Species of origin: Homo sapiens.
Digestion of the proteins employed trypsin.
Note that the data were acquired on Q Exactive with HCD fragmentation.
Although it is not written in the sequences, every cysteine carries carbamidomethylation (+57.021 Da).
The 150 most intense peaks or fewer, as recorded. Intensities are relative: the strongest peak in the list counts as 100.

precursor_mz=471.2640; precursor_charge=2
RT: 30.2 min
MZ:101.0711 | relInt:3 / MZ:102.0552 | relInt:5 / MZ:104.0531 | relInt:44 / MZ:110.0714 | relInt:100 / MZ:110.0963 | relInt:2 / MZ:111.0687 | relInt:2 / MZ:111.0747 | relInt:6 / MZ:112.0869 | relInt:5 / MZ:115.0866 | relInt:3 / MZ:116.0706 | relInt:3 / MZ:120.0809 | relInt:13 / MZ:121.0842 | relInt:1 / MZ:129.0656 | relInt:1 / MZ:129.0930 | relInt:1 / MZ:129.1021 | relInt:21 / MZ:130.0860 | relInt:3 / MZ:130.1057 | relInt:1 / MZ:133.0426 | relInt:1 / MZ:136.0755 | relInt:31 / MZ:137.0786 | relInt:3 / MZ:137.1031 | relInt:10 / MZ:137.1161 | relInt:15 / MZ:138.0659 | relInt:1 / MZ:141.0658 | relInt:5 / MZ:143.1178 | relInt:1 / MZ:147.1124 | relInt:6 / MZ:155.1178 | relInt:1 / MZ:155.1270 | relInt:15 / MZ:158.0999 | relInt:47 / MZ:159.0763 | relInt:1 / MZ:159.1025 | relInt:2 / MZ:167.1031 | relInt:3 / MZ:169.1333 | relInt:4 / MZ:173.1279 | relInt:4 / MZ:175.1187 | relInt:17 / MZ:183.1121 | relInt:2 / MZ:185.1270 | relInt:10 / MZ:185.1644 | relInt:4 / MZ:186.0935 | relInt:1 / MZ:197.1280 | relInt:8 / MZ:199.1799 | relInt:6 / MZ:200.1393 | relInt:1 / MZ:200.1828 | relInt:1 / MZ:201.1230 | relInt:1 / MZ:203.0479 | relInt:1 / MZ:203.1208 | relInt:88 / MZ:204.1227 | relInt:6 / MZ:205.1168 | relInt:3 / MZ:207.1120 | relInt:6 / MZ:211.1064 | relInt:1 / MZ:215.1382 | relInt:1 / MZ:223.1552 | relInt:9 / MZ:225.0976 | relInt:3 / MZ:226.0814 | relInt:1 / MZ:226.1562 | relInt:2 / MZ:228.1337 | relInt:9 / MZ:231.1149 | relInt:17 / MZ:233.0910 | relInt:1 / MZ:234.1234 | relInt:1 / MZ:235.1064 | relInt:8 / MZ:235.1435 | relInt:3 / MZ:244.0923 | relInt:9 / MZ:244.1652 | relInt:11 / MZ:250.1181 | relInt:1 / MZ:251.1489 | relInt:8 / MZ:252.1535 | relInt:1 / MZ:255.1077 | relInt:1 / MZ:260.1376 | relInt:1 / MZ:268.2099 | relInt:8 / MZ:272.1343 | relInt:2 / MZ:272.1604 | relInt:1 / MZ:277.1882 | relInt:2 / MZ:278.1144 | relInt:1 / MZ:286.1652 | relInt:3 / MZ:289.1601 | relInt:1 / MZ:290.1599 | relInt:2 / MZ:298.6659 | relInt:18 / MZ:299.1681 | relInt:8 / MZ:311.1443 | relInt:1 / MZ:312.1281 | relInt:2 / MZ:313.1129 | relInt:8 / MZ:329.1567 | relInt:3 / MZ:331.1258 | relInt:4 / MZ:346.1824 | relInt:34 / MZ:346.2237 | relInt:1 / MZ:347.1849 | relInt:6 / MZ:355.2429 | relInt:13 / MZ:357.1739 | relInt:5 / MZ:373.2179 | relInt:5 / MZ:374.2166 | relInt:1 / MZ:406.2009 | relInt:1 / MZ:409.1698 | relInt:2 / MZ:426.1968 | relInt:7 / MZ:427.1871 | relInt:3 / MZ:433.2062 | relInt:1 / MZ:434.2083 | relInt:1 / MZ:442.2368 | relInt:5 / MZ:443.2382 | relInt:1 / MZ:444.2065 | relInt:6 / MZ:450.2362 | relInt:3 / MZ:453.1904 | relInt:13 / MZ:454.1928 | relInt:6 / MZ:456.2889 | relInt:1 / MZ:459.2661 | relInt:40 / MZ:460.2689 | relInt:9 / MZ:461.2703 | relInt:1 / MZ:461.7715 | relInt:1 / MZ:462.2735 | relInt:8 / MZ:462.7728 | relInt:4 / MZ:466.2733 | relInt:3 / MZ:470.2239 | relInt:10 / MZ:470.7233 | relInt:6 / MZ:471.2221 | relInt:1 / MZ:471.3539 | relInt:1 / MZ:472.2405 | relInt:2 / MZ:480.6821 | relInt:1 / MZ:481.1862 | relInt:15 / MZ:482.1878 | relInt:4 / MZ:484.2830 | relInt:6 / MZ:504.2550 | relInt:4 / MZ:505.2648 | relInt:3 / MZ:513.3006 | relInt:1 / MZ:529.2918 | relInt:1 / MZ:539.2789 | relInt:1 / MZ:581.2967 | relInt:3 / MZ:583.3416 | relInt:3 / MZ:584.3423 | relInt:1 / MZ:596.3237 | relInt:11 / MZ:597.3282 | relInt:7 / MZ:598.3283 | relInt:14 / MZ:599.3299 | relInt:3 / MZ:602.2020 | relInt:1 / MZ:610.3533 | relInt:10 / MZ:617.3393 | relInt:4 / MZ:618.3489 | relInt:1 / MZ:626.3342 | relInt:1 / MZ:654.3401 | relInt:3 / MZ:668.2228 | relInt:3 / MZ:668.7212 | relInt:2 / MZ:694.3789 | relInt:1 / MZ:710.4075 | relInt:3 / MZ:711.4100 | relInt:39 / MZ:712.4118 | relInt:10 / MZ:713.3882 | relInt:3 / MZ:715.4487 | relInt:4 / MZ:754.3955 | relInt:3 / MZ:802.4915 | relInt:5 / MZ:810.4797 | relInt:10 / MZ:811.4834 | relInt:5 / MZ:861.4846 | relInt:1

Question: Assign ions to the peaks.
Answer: 155.13 (y1 +K(+8)), 268.21 (y2 +L), 355.24 (y3 +S), 484.28 (y4 +E), 598.33 (y5 +N), 711.41 (y6 +L), 810.48 (y7 +V), 231.11 (b2 +MV), 137.12 (y1-H2O), 466.27 (y4-H2O), 581.30 (y5-NH3), 694.38 (y6-NH3), 203.12 (a2), 313.11 (internal NES-H2O), 331.13 (internal NES), 357.17 (internal LNE), 444.21 (internal LNES), 102.06 (imm E), 104.05 (imm M), 204.12 (a2 iso1), 599.33 (y5 iso1), 712.41 (y6 iso1), 811.48 (y7 iso1)

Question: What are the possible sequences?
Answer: MVLNESLK(+8)
Confidence: near certain, 99%

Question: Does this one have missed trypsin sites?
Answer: None present.

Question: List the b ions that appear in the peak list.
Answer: b2.

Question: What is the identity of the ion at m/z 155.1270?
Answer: What appears at m/z 155.1270 is y1, namely the last residue (K), charge 1+.

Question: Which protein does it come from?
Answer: Ribosomal RNA processing protein 1 homolog A (RRP1, P56182), residues 124 to 131.